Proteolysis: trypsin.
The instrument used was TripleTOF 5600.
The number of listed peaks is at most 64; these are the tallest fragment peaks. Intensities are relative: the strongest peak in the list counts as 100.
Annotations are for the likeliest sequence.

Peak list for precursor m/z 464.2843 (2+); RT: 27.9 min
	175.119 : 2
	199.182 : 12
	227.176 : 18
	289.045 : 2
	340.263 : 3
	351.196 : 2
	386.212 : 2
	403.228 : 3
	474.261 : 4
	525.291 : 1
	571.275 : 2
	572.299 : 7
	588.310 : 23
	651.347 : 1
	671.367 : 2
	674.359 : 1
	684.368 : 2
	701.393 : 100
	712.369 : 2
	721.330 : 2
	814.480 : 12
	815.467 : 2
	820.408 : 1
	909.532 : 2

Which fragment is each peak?
* 175.119 = y1+ +R
* 403.228 = y3+ +LD
* 474.261 = y4+ +A
* 588.310 = y5+ +N
* 701.393 = y6+ +L
* 351.196 = y6++
* 814.480 = y7+ +I
* 227.176 = b2+ +II
* 340.263 = b3+ +L
* 386.212 = y3-NH3+
* 571.275 = y5-NH3+
* 684.368 = y6-NH3+
* 199.182 = a2+

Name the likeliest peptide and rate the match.
IILNALDR (very high, 99%)

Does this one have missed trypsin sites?
No missed sites.